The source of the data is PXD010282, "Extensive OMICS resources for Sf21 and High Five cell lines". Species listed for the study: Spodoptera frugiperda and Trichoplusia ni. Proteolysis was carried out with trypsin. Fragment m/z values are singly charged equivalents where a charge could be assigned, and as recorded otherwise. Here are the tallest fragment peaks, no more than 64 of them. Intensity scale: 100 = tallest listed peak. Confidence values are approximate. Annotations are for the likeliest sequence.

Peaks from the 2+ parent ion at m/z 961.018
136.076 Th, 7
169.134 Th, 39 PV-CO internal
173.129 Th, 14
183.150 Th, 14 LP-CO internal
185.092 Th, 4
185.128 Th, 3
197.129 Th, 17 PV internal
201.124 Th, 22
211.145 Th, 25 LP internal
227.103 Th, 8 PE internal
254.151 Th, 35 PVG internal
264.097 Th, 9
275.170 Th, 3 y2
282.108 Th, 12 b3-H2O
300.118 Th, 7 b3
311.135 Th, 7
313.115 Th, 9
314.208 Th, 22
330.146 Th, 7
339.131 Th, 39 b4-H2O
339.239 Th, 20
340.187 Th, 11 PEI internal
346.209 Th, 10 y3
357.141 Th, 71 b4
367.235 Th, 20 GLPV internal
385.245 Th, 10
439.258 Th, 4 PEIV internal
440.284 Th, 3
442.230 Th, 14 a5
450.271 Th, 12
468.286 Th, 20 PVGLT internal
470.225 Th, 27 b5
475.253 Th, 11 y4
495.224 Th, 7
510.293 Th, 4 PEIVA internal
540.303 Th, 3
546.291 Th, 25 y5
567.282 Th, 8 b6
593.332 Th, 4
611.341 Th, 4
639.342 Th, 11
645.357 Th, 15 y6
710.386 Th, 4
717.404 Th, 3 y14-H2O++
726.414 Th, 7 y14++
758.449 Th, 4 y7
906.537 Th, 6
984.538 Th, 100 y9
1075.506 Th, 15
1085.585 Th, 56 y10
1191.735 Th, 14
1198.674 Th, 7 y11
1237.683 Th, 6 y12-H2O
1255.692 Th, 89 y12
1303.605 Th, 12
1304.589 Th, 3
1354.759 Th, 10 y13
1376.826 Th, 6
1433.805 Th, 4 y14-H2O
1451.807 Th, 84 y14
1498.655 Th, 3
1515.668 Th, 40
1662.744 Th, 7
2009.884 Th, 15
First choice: (-17.03)-QSTGLPVGLTPEIVAEAQK [confident, 99%]
Modified residues: cyclisation to pyroglutamate on the N-terminus
Chemical formula: C85H141N21O29
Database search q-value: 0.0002
Protein: Partner of Y14 and mago (LOC113501787, A0A7E5WDT6)
Residues: 56-74
Species: Trichoplusia ni
Order not shown by the fragments: Q1-T3, P11-E12, Q18-K19